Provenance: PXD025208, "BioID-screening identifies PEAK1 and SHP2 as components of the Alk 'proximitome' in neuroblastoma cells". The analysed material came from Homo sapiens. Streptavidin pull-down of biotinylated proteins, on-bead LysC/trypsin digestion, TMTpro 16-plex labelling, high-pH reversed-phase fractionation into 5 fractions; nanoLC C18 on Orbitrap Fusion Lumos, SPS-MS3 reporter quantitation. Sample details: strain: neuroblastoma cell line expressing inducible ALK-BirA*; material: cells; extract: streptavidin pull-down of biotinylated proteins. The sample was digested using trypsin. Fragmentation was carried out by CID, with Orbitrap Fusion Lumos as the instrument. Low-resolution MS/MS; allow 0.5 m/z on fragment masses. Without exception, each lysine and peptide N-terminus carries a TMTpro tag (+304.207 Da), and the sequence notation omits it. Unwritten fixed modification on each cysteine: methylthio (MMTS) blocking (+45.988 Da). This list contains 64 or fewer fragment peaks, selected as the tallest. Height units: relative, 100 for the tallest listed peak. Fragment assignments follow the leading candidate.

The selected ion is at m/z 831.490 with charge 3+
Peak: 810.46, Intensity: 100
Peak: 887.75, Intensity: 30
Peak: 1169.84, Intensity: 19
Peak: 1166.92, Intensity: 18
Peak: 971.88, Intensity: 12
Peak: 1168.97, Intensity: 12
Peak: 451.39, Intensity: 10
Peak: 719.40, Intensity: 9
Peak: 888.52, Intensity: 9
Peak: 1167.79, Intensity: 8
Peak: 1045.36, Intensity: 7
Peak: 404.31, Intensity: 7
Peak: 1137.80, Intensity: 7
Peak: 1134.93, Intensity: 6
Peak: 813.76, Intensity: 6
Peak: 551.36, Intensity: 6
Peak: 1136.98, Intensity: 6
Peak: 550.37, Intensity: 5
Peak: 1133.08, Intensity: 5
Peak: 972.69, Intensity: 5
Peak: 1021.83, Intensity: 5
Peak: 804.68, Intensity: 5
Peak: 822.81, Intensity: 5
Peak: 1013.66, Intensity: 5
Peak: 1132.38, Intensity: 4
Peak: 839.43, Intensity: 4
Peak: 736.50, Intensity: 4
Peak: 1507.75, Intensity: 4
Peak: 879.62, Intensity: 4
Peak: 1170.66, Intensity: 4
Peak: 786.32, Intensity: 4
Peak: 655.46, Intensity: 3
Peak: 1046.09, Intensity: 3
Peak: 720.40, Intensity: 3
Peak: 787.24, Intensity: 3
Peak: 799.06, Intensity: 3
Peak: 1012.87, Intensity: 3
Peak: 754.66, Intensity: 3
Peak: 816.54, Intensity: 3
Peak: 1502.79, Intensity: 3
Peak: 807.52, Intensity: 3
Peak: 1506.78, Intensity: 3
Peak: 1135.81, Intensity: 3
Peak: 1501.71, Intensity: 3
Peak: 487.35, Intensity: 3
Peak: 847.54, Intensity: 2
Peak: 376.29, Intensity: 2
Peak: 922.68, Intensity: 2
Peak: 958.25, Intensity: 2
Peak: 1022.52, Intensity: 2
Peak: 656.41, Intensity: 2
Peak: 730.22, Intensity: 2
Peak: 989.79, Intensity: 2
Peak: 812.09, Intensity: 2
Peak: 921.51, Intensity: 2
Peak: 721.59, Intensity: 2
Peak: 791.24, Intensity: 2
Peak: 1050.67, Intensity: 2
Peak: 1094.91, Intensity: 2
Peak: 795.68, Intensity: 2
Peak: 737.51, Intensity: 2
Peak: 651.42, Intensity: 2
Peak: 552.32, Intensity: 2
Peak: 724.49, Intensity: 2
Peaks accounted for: 376.29 is a1, 404.31 is b1, 451.39 is y1, 550.37 is y2, 551.36 is b2, 552.32 is b2+i, 719.40 is b4, 720.40 is b4+i, 736.50 is y3, 737.51 is y3+i, 807.52 is y4, 816.54 is b5, 887.75 is y10^2, 921.51 is y5, 971.88 is y12^2 or b12^2, 1021.83 is b13^2, 1045.36 is y13^2, 1050.67 is y6
Candidate: VM[Oxidation]PAPPPKENAWVK (almost certain)
Explained intensity: 28%
Bond coverage: 10 of 13
Organism: Homo sapiens
Precursor neutral mass: 2491.448 Da